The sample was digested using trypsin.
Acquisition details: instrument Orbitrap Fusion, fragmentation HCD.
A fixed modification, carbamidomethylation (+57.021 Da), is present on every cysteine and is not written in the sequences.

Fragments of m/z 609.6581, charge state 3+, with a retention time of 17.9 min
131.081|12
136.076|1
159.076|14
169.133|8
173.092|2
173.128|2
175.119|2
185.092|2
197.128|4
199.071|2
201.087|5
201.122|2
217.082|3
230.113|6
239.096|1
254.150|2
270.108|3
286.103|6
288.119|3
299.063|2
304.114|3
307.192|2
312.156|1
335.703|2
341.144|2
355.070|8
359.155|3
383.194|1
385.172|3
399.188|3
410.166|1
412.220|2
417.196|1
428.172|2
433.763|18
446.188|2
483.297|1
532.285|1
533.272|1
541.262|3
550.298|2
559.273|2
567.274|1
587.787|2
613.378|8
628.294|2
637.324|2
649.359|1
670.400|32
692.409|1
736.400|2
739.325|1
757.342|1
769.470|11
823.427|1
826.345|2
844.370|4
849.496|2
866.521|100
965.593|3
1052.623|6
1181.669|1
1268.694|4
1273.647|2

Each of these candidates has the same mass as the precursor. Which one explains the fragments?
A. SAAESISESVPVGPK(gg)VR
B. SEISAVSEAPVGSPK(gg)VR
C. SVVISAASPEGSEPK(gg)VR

Final answer: A, SAAESISESVPVGPK(gg)VR.

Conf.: 0.99
Interpreted peaks: 175.119 -> y1, 613.378 -> y4, 307.192 -> y4++, 670.400 -> y5, 335.703 -> y5++, 769.470 -> y6, 866.521 -> y7, 433.763 -> y7++, 965.593 -> y8, 483.297 -> y8++, 1052.623 -> y9, 1181.669 -> y10, 1268.694 -> y11, 159.076 -> b2, 230.113 -> b3, 359.155 -> b4, 446.188 -> b5, 559.273 -> b6, 849.496 -> y7-NH3, 341.144 -> b4-H2O, 541.262 -> b6-H2O, 628.294 -> b7-H2O, 757.342 -> b8-H2O, 844.370 -> b9-H2O, 131.081 -> a2, 169.133 -> internal-VP-CO, 173.092 -> internal-AE-CO, 173.128 -> internal-SI-CO, 197.128 -> internal-VP, 199.071 -> internal-ES-H2O, 201.087 -> internal-AE, 201.122 -> internal-SI, 217.082 -> internal-ES, 254.150 -> internal-PVG, 270.108 -> internal-AES-H2O, 286.103 -> internal-SES-H2O, 288.119 -> internal-AES, 304.114 -> internal-SES, 417.196 -> internal-ESIS, 692.409 -> internal-PVGPK(gg)V